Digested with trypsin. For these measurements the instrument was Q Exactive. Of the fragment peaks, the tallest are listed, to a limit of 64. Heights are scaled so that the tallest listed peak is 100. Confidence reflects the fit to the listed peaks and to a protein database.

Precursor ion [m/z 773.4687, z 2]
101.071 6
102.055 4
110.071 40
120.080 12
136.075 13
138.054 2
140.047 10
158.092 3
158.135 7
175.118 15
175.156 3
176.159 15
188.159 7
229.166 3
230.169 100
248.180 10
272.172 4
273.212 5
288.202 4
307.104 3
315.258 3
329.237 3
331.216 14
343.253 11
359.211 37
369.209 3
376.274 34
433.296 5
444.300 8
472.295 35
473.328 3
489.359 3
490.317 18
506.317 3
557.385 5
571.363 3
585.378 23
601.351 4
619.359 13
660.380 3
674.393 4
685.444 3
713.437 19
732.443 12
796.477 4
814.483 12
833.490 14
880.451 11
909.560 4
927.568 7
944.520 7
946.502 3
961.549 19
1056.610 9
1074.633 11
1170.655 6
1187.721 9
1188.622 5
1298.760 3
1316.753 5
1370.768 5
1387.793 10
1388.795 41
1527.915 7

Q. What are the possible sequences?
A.
* [TMT6plex]-ELIQTLENK[TMT6plex] (prob. 0.99)

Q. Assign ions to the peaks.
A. 101.07: imm Q; 102.06: imm E; 230.17: intact tag; 331.22: a1; 359.21: b1; 376.27: y1; 444.30: a2; 472.30: b2; 490.32: y2; 557.39: a3; 585.38: b3; 601.35: y3-H2O; 619.36: y3; 685.44: a4; 713.44: b4; 732.44: y4; 796.48: b5-H2O; 814.48: b5; 833.49: y5; 909.56: b6-H2O; 927.57: b6; 944.52: y6-NH3; 961.55: y6; 1056.61: b7; 1074.63: y7; 1170.66: b8; 1187.72: y8

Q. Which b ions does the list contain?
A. b1, b2, b3, b4, b5, b6, b7 and b8.